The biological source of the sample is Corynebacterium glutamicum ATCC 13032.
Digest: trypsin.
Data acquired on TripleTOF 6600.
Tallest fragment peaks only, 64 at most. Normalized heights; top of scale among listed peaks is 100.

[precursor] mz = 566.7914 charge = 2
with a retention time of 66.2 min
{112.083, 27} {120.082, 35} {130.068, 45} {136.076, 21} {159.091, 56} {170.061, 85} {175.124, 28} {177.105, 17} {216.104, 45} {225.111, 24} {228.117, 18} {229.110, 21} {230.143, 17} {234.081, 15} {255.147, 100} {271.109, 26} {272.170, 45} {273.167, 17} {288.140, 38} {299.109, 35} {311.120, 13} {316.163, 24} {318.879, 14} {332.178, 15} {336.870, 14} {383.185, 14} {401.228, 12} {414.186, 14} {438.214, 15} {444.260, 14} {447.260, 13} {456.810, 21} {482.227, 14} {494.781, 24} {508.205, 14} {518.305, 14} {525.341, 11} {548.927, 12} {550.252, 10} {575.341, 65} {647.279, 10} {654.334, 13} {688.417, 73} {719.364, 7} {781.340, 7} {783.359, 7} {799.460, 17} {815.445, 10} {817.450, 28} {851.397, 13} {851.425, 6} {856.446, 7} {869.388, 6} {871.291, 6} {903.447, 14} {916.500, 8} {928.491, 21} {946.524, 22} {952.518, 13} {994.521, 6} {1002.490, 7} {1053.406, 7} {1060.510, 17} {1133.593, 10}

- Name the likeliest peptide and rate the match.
  WEEIGFVPR
Probability correct: 0.99
Lower-ranked matches: -

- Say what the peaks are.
  120.082 = Imm-F, 159.091 = Imm-W, 255.147 = y2-NH3, 272.170 = y2, 518.305 = y4, 817.450 = y7

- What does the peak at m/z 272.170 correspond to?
  Ion y2 is the peak at m/z 272.170: the last 2 residues (PR), charge 1+.

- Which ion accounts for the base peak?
  Peak at m/z 255.147, assigned y2-NH3: the last 2 residues (PR), charge 1+ after loss of ammonia.